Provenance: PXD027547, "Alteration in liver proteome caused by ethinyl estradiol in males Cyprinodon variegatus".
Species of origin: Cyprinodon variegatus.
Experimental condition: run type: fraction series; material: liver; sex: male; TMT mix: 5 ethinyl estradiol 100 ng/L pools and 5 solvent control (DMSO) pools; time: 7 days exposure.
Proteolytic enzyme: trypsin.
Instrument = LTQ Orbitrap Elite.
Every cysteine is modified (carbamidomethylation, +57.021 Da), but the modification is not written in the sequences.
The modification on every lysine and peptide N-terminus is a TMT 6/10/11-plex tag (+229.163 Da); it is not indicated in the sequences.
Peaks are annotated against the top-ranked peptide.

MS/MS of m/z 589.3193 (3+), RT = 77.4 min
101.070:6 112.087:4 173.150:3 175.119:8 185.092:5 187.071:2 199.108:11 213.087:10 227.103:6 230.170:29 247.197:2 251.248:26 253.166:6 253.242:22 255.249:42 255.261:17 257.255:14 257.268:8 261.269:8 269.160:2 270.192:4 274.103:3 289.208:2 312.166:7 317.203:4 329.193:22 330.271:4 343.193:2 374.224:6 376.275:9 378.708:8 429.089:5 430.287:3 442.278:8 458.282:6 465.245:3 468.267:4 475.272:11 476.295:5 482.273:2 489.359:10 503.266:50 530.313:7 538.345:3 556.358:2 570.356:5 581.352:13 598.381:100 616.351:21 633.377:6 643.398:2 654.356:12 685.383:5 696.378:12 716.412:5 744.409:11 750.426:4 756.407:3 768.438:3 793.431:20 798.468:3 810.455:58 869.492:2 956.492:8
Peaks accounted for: y1 +R (175.119) | y3 +PG (329.193) | y5 +LR (598.381) | y7 +PD (810.455) | b1 +S (317.203) | b2 +G (374.224) | b3 +E (503.266) | b4 +L (616.351) | b5 +Q (744.409) | b7 +PD (956.492) | y3-17 (312.166) | y4-17 (468.267) | y5-17 (581.352) | y6-17 (696.378) | y7-17 (793.431) | a1 (289.208) | a3 (475.272) | a5 (716.412) | int. PD-28 (185.092) | int. GE (187.071) | int. PD (213.087) | int. LR (270.192) | int. PDLR (482.273) | Imm-Q (101.070) | Imm-R-17 (112.087) | tag ion (230.170)
Peptide call: SGELQPDPDLRPGR, probability 99%
Mods: only the fixed ones
Elemental formula: C72[13C]4H125N22[15N]O25
Matched intensity: 59%
Backbone bonds with an ion: 9 of 13
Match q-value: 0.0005
Source protein: D-amino-acid oxidase (A0A3Q2DJQ6)
Measured neutral mass: 1764.936 Da